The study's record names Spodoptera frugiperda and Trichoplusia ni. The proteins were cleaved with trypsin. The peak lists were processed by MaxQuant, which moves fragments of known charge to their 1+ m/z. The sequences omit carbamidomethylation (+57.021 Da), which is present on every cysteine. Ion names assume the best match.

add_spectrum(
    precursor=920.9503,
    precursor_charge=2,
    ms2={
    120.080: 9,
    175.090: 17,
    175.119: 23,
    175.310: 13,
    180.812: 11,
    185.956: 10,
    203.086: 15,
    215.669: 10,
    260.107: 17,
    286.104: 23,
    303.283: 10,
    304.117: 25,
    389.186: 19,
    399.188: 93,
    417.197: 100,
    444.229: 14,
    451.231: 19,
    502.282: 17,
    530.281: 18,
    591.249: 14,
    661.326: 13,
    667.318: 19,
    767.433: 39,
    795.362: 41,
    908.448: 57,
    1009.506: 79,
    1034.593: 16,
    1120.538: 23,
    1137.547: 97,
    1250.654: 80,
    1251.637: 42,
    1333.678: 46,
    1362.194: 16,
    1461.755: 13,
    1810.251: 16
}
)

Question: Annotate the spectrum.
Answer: 175.12 [y1], 451.23 [y3], 667.32 [y5], 795.36 [y6], 908.45 [y7], 1009.51 [y8], 1137.55 [y9], 1250.65 [y10], 203.09 [b2], 444.23 [b4], 1120.54 [y9-NH3], 1333.68 [y11-CH4SO], 175.09 [a2], 389.19 [internal LQM[Oxidation]], 120.08 [imm. F]

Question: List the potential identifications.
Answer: AMLQM[Oxidation]IQTLQTDFER
P(correct): 99%
Not ruled out: -

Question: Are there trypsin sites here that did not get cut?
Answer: The peptide contains none.